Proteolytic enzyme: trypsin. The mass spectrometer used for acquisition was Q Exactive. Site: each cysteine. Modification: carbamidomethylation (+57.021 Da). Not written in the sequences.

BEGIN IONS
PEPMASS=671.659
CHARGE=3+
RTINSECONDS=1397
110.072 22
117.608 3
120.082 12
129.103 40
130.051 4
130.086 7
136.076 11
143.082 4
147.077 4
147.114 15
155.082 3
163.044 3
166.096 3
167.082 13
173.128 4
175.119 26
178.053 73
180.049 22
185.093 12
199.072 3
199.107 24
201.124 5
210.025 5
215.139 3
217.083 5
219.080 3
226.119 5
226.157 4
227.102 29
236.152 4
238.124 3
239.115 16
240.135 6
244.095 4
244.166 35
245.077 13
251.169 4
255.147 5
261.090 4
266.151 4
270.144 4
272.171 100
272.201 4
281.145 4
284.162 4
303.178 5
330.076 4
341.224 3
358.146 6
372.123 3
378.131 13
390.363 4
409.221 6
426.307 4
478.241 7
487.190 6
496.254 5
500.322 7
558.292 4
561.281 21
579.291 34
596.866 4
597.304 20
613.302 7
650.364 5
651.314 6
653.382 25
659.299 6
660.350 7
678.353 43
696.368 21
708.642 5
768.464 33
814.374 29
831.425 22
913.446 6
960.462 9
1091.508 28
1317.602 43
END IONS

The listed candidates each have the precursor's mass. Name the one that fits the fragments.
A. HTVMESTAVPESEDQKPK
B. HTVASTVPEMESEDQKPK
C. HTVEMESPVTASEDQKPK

B, which is HTVASTVPEMESEDQKPK. In terms of matched b and y ions, the counts are 6 for A, 13 for B and 5 for C.

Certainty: 99%
Peak identities: 147.114 y1 | 244.166 y2 | 500.322 y4 | 831.425 y7 | 960.462 y8 | 1091.508 y9 | 1317.602 y11 | 659.299 y11^2 | 239.115 b2 | 409.221 b4 | 496.254 b5 | 597.304 b6 | 696.368 b7 | 129.103 y1-18 | 130.086 y1-17 | 226.157 y2-18 | 478.241 b5-18 | 579.291 b6-18 | 678.353 b7-18 | 358.146 int. PEM | 487.190 int. PEME | 110.072 imm(H)